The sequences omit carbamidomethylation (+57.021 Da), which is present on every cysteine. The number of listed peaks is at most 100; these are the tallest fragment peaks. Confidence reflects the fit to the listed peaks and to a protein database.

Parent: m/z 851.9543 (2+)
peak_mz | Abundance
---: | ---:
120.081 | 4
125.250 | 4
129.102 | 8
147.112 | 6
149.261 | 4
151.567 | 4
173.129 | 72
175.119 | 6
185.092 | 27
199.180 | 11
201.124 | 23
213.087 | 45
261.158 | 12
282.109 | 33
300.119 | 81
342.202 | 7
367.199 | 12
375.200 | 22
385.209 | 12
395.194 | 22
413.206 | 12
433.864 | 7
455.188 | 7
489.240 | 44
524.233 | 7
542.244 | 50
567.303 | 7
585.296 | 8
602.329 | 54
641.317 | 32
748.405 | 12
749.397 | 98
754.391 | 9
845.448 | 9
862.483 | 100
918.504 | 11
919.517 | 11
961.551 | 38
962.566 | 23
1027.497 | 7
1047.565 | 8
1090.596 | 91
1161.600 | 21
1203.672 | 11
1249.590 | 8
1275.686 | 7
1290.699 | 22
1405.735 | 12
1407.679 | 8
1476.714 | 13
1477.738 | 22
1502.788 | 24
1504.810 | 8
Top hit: SIPDSIEVLFLNNNK
Assignment confidence: very strong
Calculated monoisotopic mass: 1701.8938 Da | Share of listed intensity explained: 80% | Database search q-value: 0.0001 | Measured neutral mass: 1701.894 Da | Residues whose order the peaks leave open: S1-I2
Peak annotations: 120.081 is F immonium | 129.102 is y1-H2O | 147.112 is y1 | 173.129 is a2 | 185.092 is internal PD-CO | 201.124 is b2 | 213.087 is internal PD | 261.158 is y2 | 282.109 is internal PDS-H2O | 300.119 is internal PDS | 342.202 is internal IEV | 375.200 is y3 | 385.209 is a4 | 395.194 is b4-H2O | 413.206 is b4 | 489.240 is y4 | 542.244 is internal PDSIE | 585.296 is y5-NH3 | 602.329 is y5 | 641.317 is internal PDSIEV | 749.397 is y6 | 845.448 is y7-NH3 | 862.483 is y7 | 961.551 is y8 | 1090.596 is y9 | 1203.672 is y10 | 1290.699 is y11 | 1405.735 is y12 | 1502.788 is y13

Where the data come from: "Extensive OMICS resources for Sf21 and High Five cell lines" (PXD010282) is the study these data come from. The study's record names Spodoptera frugiperda and Trichoplusia ni. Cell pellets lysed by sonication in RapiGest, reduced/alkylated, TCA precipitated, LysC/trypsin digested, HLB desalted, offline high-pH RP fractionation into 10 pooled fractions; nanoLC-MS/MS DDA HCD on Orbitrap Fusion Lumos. Experimental condition: strain: High Five; material: cells; extract: tryptic peptides, high pH reversed-phase prefractionated; method: MaxQuant Andromeda peak list, HCD FTMS. The proteins were cleaved with trypsin. The software merged each recognised isotope cluster into one peak at charge 1.